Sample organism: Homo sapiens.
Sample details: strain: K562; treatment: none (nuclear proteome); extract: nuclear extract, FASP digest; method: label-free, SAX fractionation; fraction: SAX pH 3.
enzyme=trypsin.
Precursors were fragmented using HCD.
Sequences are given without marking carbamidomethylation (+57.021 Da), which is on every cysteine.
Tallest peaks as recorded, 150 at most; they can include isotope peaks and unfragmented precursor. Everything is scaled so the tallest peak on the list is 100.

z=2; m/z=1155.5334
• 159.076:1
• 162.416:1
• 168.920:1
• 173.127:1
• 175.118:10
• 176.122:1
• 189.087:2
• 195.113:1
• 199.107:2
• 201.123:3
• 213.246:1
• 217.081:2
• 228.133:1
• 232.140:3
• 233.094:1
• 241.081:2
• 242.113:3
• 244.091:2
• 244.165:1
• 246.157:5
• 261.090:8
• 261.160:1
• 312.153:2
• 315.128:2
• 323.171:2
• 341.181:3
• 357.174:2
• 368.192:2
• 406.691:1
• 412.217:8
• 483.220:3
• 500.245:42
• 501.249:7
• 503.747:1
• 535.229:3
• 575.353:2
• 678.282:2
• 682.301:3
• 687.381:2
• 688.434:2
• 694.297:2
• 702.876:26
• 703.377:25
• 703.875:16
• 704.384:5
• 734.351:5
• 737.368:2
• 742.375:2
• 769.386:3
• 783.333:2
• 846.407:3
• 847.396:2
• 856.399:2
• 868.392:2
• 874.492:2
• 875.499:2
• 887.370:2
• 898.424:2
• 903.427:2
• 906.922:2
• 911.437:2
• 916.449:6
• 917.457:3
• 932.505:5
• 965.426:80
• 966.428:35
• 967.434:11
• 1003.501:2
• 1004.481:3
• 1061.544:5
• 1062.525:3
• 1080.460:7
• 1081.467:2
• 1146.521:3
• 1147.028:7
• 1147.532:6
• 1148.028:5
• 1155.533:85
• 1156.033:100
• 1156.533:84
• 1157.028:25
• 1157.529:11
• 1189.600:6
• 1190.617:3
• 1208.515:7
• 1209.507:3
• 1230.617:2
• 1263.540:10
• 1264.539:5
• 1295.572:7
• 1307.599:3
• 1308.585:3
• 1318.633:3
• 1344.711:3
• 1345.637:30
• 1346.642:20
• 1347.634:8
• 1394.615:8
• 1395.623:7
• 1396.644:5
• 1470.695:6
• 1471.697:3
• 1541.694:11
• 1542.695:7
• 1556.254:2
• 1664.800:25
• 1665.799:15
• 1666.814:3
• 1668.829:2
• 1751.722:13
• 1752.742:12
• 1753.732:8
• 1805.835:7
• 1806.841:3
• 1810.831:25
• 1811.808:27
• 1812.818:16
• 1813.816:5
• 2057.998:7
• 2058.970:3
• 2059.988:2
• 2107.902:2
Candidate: KGAQDPTAFSVQDPWFCEAR
Est. probability: 99%
PTMs: only the fixed ones; Formula: C102H148N28O32S; Calculated monoisotopic mass: 2309.0535 Da; Precursor mass error: -0.5 ppm; Intensity explained: 63%; Bond coverage: 12 of 19; Protein: Lysine-rich nucleolar protein 1 (KNOP1, Q1ED39); Protein positions: 156-175; Neutral mass: 2309.052 Da; Order taken from the database: K1-D5, P6-A8, C17-E18
Fragment matches: y1 (175.118) | y1 M+1 (176.122) | int PT (199.107) | int VQ (228.133) | int QD (244.091) | y2 (246.157) | int AQD (315.128) | b4-NH3 (368.192) | b5-NH3 (483.220) | b5 (500.245) | b5 M+1 (501.249) | y4 (535.229) | y5 (682.301) | b8 (769.386) | y6 (868.392) | b9 (916.449) | b9 M+1 (917.457) | y7 (965.426) | y7 M+1 (966.428) | y7 M+2 (967.434) | b10 (1003.501) | y8 (1080.460) | y8 M+1 (1081.467) | parent-H2O^2 (1146.521) | parent-NH3^2 (1147.028) | parent-NH3^2 M+1 (1147.532) | parent-NH3^2 M+2 (1148.028) | parent^2 (1155.533) | parent^2 M+1 (1156.033) | parent^2 M+2 (1156.533) | parent^2 M+3 (1157.028) | y9 (1208.515) | b12 (1230.617) | y10 (1307.599) | b13 (1345.637) | b13 M+1 (1346.642) | b13 M+2 (1347.634) | y11 (1394.615) | y11 M+1 (1395.623) | y12 (1541.694) | y12 M+1 (1542.695) | y15 (1810.831) | y18-NH3 (2107.902)